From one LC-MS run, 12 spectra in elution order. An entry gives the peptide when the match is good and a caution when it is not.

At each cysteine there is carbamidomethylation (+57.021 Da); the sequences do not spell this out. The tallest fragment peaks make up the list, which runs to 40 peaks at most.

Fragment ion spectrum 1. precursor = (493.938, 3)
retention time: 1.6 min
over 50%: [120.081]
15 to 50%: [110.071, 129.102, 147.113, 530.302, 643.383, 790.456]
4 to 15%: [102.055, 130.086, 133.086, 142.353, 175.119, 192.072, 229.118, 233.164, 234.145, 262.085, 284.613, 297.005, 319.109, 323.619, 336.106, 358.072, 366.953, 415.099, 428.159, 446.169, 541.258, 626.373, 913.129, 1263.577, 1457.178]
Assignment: M(+15.99)NTTLIFINQIR
Estimated confidence: 0.90
Next best: -
Calculated mass: 1478.7915 Da; Bonds covered: 5 of 11; From protein: Protein RecA (recA, P42445); Protein positions: 186-197
Fragment annotation:
175.119  y1 +R
530.302  y4 +NQI
643.383  y5 +I
790.456  y6 +F
262.085  b2 +M(+15.99)N
446.169  b4-H2O
120.081  immonium F

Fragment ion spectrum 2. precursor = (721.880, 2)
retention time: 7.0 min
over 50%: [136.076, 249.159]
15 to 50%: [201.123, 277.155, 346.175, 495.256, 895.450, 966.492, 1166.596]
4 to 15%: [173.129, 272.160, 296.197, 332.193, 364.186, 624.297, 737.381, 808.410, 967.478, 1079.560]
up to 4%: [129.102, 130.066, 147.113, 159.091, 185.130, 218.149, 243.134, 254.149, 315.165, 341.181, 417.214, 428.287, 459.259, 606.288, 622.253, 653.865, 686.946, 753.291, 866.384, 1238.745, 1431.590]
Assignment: YLSLASALEYNAK
Estimated confidence: 0.99
Next best: -
Calculated mass: 1441.7453 Da; Bonds covered: 11 of 12; From protein: Protein translocase subunit SecD (secD, O26074); Protein positions: 60-72
Fragment annotation:
147.113  y1 +K
218.149  y2 +A
332.193  y3 +N
495.256  y4 +Y
624.297  y5 +E
737.381  y6 +L
808.410  y7 +A
895.450  y8 +S
966.492  y9 +A
1079.560  y10 +L
1166.596  y11 +S
277.155  b2 +YL
364.186  b3 +S
129.102  y1-H2O
201.123  y2-NH3
315.165  y3-NH3
606.288  y5-H2O
346.175  b3-H2O
459.259  b4-H2O
249.159  a2
185.130  int LA
243.134  int LE
254.149  int SLA-H2O
272.160  int SLA
136.076  immonium Y

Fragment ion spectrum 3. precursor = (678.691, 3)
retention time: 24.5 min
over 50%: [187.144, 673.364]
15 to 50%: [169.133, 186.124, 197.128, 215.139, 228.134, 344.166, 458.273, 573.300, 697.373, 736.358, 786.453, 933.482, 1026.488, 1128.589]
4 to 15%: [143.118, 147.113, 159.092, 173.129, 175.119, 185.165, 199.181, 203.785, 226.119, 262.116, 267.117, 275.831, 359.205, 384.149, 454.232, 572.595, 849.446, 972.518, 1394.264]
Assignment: TIAQSVEIPVM(+15.99)LYDVPSR
Estimated confidence: 0.90
Next best: -
Calculated mass: 2033.0503 Da; Bonds covered: 7 of 17; From protein: 4-hydroxy-tetrahydrodipicolinate synthase (dapA, O25657); Protein positions: 128-145
Fragment annotation:
175.119  y1 +R
359.205  y3 +PS
458.273  y4 +V
573.300  y5 +D
736.358  y6 +Y
849.446  y7 +L
215.139  b2 +TI
197.128  b2-H2O
187.144  a2
344.166  int PVM(+15.99)

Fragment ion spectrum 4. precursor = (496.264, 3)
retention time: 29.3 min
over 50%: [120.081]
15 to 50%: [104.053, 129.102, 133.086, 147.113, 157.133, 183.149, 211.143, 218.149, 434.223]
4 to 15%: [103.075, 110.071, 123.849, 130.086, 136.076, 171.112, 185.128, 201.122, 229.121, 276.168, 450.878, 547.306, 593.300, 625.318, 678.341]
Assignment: AIPILDGEMLTDAK
Estimated confidence: 0.90
Next best: -
Calculated mass: 1485.7749 Da; Bonds covered: 6 of 13; From protein: Protein translocase subunit SecD (secD, O26074); Protein positions: 237-250
Fragment annotation:
147.113  y1 +K
218.149  y2 +A
434.223  y4 +TD
547.306  y5 +L
678.341  y6 +M
185.128  b2 +AI
129.102  y1-H2O
130.086  y1-NH3
201.122  y2-NH3
157.133  a2
625.318  int PILDGE
104.053  immonium M

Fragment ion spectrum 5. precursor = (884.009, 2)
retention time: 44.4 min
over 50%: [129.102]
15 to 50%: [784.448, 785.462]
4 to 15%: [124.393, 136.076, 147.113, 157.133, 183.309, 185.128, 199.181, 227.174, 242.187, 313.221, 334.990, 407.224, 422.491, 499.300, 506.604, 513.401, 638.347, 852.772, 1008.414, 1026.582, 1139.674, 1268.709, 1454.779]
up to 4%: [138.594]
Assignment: ALKWELEIPLEQGIK
Estimated confidence: 0.99
Next best: -
Calculated mass: 1765.9978 Da; Bonds covered: 7 of 14
Fragment annotation:
147.113  y1 +K
784.448  y7
1026.582  y9 +EI
1139.674  y10 +L
1268.709  y11 +E
1454.779  y12 +W
185.128  b2 +AL
313.221  b3 +K
499.300  b4 +W
129.102  y1-H2O
242.187  y2-H2O
157.133  a2
638.347  int PLEQGI

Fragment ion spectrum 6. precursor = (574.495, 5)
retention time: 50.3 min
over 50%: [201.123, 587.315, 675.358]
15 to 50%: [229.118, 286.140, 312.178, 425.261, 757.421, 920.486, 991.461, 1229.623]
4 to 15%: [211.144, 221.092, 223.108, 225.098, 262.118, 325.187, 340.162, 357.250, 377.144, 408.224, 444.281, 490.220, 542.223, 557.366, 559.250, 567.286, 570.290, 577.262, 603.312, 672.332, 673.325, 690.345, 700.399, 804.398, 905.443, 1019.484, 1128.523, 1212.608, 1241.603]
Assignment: GLDISGVSHVFNYHLPLNTESYIHR
Estimated confidence: 0.90
Next best: -
Calculated mass: 2867.4355 Da; Bonds covered: 8 of 24; From protein: DEAD-box ATP-dependent RNA helicase RhpA (rhpA, O25029); Protein positions: 320-344
Fragment annotation:
312.178  y2 +HR
425.261  y3 +I
675.358  y5 +SY
804.398  y6 +E
905.443  y7 +T
1019.484  y8 +N
1229.623  y10 +PL
286.140  b3 +GLD
1212.608  y10-NH3
325.187  int PLN

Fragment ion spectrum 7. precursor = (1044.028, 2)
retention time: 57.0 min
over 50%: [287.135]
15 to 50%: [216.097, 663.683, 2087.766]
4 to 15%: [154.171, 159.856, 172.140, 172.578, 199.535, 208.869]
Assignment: SQALNVEAFENFAEYVKK
Estimated confidence: 0.60
Next best: -
Fragment annotation:
216.097  b2 +SQ
287.135  b3 +A

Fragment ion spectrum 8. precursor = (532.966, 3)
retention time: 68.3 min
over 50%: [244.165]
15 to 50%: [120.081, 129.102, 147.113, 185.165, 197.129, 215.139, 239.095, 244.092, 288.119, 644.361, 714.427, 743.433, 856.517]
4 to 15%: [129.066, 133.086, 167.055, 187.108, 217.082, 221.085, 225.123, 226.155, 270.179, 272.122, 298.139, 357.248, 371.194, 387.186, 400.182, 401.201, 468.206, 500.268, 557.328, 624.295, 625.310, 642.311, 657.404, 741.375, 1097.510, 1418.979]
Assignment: EIGADVGVIVSEALPK
Estimated confidence: 0.99
Next best: -
Calculated mass: 1595.8770 Da; Bonds covered: 9 of 15
Fragment annotation:
147.113  y1 +K
244.165  y2 +P
357.248  y3 +L
557.328  y5 +EA
644.361  y6 +S
743.433  y7 +V
856.517  y8 +I
371.194  b4
642.311  b7 +DVG
741.375  b8 +V
129.102  y1-H2O
226.155  y2-H2O
225.123  b2-H2O
468.206  b5-H2O
624.295  b7-H2O
215.139  a2
129.066  int GA
187.108  int VS
217.082  int SE
244.092  int GAD
270.179  int GVI
272.122  int DVG
288.119  int SEA
387.186  int VSEA
401.201  int SEAL

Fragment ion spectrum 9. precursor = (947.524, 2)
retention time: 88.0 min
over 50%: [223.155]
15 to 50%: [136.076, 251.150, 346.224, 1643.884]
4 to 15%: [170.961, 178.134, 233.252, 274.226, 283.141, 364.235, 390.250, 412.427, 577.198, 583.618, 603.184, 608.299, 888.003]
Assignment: HILASIDDLIANLDSRK
Estimated confidence: 0.60
Next best: -
Fragment annotation:
390.250  y3 +SRK
1643.884  y15
251.150  b2 +HI
364.235  b3 +L
346.224  b3-H2O
223.155  a2

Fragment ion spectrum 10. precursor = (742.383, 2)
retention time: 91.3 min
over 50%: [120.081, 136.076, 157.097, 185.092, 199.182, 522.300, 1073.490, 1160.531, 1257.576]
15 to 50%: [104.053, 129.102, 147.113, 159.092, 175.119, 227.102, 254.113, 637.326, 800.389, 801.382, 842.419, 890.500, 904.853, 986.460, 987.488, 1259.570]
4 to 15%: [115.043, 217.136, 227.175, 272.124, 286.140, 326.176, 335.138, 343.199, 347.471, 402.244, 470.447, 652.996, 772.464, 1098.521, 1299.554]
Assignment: ILPSSWYDSLFR
Estimated confidence: 0.99
Next best: -
Calculated mass: 1482.7507 Da; Bonds covered: 8 of 11; From protein: Probable short-chain type dehydrogenase/reductase VdlC (vdlC, O05730); Protein positions: 263-274
Fragment annotation:
175.119  y1 +R
522.300  y4 +SLF
637.326  y5 +D
800.389  y6 +Y
986.460  y7 +W
1073.490  y8 +S
1160.531  y9 +S
1257.576  y10 +P
227.175  b2 +IL
199.182  a2
157.097  int PS-CO
185.092  int PS
254.113  int PSS-H2O
272.124  int PSS
120.081  immonium F
136.076  immonium Y
159.092  immonium W

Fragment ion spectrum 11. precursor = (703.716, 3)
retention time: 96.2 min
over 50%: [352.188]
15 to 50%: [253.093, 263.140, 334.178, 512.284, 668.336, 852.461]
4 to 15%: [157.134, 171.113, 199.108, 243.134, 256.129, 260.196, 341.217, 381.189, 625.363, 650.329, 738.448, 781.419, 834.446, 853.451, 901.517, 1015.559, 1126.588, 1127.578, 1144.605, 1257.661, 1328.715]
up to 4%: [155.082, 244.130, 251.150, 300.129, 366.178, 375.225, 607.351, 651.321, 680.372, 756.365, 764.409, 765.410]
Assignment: TPGLNGAGIALENYLLHDKI
Estimated confidence: 0.99
Next best: -
Calculated mass: 2108.1266 Da; Bonds covered: 13 of 19; From protein: Glucokinase (glk, A0AAE7DU44); Protein positions: 317-336
Fragment annotation:
260.196  y2 +KI
375.225  y3 +D
512.284  y4 +H
625.363  y5 +L
738.448  y6 +L
901.517  y7 +Y
1015.559  y8 +N
1144.605  y9 +E
1257.661  y10 +L
1328.715  y11 +A
199.108  b2 +TP
256.129  b3 +G
668.336  b8
781.419  b9 +I
852.461  b10 +A
607.351  y5-H2O
1126.588  y9-H2O
1127.578  y9-NH3
650.329  b8-H2O
651.321  b8-NH3
764.409  b9-NH3
834.446  b10-H2O
171.113  a2
155.082  int PG
243.134  int LE
244.130  int DK
251.150  int LH
253.093  int HD
300.129  int NGAG
366.178  int LHD
381.189  int HDK

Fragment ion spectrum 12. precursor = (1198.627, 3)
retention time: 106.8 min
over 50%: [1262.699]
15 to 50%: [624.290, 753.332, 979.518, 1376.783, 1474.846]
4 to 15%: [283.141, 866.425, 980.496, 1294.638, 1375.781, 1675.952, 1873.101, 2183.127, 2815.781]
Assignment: VCHQVELISNNPNASQQSIVIPLETFALSASVK
Estimated confidence: 0.90
Next best: -
Calculated mass: 3592.8559 Da; Bonds covered: 8 of 32; From protein: Plasminogen-binding protein PgbB (pgbB, O25534); Protein positions: 129-161
Fragment annotation:
1262.699  y12
1375.781  y13 +I
1474.846  y14 +V
624.290  b5
753.332  b6 +E
866.425  b7 +L
979.518  b8 +I
1294.638  b11 +SNN
283.141  int PNA

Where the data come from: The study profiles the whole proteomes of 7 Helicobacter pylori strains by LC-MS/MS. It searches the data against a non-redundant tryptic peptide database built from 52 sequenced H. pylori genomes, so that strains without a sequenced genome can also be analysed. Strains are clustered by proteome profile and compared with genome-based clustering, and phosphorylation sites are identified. Recorded for this sample: organism: Helicobacter pylori. Proteins were subjected to digestion with trypsin.